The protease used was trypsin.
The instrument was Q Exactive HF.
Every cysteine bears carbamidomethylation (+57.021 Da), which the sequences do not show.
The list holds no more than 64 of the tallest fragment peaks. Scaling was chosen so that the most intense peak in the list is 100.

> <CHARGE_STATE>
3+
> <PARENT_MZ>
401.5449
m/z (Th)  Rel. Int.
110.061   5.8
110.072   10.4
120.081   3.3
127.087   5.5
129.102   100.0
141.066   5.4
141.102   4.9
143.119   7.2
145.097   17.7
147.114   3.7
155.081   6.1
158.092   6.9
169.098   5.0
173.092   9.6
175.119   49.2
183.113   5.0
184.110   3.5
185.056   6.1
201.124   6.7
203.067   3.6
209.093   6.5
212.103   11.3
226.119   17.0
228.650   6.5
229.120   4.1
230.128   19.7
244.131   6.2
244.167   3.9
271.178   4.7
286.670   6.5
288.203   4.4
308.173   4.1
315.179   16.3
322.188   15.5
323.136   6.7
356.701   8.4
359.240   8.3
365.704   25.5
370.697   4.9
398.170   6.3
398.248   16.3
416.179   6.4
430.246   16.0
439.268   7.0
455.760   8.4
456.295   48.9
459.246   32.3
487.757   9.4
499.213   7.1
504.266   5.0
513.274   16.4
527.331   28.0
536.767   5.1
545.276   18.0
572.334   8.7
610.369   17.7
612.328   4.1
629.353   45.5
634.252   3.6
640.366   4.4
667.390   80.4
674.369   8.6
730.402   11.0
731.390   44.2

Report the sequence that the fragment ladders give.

The neutral mass is 1201.613 Da for the 3+ precursor at m/z 401.5449.

y ions read from the C-terminal end; the starting point is water plus a proton (19.018):
y1 175.119: +156.101 = R
y2 288.203: +113.084 = L/I
y3 359.240: +71.037 = A
y4 456.295: +97.055 = P
y5 527.331: +71.036 = A
y6 674.369: +147.038 = M(+15.99)
y7 731.390: +57.021 = G
The gap from the last y ion to the whole peptide (MH+) is 471.23, which corresponds to a gap, not read here

Combined: <471.23>GM(+15.99)APALR. These steps give only the mass of each gap. L stands for leucine or isoleucine, which have the same mass.

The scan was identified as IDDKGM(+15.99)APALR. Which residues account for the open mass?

Gap 471.23 -> IDDK (471.233)
The whole peptide comes to 1201.613 Da, against 1201.613 measured.

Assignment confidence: 99%
Annotated peaks: {"y1-NH3": 158.092, "y1": 175.119, "a2": 201.124, "y4^2+": 228.650, "b2": 229.120, "y2-NH3": 271.178, "y2": 288.203, "y3": 359.240, "y8-CH4SO^2+": 398.248, "DDKG internal": 416.179, "y8^2+": 430.246, "y4-NH3": 439.268, "y9-CH4SO^2+": 455.760, "y4": 456.295, "y9^2+": 487.757, "y10-CH4SO^2+": 513.274, "y5": 527.331, "y10-NH3^2+": 536.767, "y10^2+": 545.276, "y6-CH4SO": 610.369, "y7-CH4SO": 667.390, "y6": 674.369, "y7": 731.390}